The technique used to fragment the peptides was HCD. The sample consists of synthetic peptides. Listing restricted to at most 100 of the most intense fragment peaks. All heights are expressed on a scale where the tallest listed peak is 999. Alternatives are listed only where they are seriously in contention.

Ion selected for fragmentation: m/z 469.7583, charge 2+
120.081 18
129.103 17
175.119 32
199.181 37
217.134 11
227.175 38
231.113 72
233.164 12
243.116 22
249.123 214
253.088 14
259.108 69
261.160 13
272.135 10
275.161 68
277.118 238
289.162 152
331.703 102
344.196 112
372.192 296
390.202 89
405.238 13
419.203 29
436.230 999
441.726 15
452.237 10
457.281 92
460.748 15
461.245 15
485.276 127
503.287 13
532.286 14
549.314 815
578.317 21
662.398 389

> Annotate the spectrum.
120.081 imm F; 175.119 y1; 199.181 internal II-CO; 227.175 internal II; 233.164 internal FI-CO; 249.123 a2; 259.108 b2-H2O; 261.160 internal FI; 272.135 y2-NH3; 275.161 y4(2+); 277.118 b2; 289.162 y2; 331.703 y5(2+); 372.192 b3-H2O; 390.202 b3; 405.238 y6(2+); 419.203 y3-NH3; 436.230 y3; 461.245 precursor-NH3(2+); 485.276 b4-H2O; 503.287 b4; 532.286 y4-NH3; 549.314 y4; 662.398 y5

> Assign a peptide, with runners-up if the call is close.
EFIIFNR
Posterior probability: 99%

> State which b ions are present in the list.
b2, b3 and b4.